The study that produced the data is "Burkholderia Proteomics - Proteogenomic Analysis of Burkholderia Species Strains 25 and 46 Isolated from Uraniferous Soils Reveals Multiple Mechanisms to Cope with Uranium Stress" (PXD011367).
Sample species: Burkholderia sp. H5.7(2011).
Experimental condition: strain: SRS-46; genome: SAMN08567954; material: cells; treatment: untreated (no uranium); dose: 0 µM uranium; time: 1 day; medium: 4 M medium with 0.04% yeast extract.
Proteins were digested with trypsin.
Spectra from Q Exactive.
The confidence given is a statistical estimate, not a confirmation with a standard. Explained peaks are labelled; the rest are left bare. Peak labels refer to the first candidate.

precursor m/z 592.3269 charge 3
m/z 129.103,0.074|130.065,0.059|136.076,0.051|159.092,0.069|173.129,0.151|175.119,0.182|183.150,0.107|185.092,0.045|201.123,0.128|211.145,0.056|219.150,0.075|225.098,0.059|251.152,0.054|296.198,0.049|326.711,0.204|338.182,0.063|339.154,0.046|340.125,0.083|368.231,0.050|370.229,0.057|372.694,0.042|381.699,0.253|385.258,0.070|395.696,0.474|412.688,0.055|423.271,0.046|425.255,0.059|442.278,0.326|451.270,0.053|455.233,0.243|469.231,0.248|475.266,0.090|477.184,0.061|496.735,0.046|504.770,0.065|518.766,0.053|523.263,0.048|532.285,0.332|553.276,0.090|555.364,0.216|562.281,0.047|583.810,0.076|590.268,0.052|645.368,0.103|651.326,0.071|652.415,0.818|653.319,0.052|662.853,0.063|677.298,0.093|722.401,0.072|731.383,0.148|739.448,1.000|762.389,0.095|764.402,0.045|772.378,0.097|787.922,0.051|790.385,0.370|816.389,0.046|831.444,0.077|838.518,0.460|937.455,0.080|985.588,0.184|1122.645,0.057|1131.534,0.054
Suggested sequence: none found
Precursor neutral mass: 1773.959 Da